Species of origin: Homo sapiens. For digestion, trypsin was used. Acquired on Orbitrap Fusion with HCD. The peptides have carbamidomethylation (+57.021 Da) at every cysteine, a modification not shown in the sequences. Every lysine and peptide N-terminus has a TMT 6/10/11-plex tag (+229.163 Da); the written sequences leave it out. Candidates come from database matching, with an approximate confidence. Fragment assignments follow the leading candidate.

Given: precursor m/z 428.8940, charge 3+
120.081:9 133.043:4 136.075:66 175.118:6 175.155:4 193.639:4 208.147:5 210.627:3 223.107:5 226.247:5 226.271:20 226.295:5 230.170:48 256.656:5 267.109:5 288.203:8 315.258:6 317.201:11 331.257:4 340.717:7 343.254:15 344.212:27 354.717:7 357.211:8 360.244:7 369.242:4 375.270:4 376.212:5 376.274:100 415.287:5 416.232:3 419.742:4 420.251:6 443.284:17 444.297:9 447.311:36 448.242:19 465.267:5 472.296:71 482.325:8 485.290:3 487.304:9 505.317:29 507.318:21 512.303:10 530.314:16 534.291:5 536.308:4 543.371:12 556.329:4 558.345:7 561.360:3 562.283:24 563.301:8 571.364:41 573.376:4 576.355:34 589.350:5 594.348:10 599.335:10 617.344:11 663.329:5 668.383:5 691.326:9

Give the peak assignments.
230.170: intact tag; 317.201: b1; 376.274: y1; 420.251: a2; 448.242: b2; 507.318: y2; 534.291: a3; 562.283: b3; 594.348: y3; 663.329: a4; 691.326: b4

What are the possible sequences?
SMNESMK
Reliability: 95%

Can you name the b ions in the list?
b1, b2, b3 and b4.

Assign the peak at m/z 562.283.
m/z 562.283 corresponds to b3, i.e. the first 3 residues (SMN), charge 1+.

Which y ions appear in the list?
y1, y2 and y3.